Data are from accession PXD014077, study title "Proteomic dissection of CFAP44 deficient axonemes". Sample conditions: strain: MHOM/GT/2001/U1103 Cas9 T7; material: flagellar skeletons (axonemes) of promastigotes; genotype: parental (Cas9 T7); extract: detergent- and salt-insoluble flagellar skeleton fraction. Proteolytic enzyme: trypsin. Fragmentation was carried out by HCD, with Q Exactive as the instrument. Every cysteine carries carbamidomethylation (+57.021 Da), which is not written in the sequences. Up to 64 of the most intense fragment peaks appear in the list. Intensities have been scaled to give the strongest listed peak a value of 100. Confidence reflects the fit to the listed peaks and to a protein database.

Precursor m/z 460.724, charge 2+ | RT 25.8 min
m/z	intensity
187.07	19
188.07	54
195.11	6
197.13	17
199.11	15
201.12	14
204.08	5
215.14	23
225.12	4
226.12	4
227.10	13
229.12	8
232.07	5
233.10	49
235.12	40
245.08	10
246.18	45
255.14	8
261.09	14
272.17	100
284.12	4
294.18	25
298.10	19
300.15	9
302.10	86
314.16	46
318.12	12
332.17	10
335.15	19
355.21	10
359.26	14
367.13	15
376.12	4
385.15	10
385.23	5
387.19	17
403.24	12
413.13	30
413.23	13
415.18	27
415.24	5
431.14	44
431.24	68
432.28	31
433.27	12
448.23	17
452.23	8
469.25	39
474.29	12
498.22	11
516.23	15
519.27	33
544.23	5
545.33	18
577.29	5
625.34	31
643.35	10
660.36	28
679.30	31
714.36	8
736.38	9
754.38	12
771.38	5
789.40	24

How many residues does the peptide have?
8 residues in total.

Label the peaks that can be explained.
246.18 -> y2 +VK, 359.26 -> y3 +I, 474.29 -> y4 +D, 545.33 -> y5 +A, 660.36 -> y6 +D, 789.40 -> y7 +E, 261.09 -> b2 +ME, 376.12 -> b3 +D, 771.38 -> y7-H2O, 233.10 -> a2

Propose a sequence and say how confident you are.
MEDADIVK [firm]

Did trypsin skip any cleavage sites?
Count: 0.

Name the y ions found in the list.
y2, y3, y4, y5, y6 and y7.

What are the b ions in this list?
b2 and b3.